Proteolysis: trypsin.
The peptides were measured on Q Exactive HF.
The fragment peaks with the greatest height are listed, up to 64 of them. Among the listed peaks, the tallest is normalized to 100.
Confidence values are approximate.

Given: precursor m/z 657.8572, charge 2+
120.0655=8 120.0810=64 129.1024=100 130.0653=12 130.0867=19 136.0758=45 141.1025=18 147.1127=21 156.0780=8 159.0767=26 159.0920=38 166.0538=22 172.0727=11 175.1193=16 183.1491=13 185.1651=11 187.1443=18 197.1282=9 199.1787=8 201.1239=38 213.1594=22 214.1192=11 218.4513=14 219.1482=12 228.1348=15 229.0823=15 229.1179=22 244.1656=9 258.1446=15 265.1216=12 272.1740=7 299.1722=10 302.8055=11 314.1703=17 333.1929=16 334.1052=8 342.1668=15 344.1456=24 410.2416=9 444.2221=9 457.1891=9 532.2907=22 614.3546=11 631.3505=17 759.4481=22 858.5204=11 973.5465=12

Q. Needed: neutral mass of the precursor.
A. Applying (m/z − 1.00728) × 2 yields 1313.700 Da.

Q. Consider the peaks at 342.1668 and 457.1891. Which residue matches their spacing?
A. Subtraction gives 115.0223, which matches the residue mass of aspartate (D) (115.0269).

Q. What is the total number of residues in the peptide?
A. Residue count: 11.

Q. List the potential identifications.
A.
* [+42.0106]-ADIDVKVAQWK (prob. 0.99)

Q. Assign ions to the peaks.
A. {"y1-H2O+": 129.1024, "y1-NH3+": 130.0867, "y1+": 147.1127, "imm(W)": 159.0920, "b2+": 229.0823, "int(VAQ)": 299.1722, "a3+": 314.1703, "y2+": 333.1929, "b3+": 342.1668, "int(DID)": 344.1456, "y3-NH3+": 444.2221, "b4+": 457.1891, "y4+": 532.2907, "y5+": 631.3505, "y6+": 759.4481, "y7+": 858.5204, "y8+": 973.5465}

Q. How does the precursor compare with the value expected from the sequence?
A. Error in ppm: +1.4 (calculated m/z 657.8563).

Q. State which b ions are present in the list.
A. b2, b3 and b4.

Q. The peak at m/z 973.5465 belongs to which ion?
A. m/z 973.5465 is y8+: the last 8 residues (DVKVAQWK), charge 1+.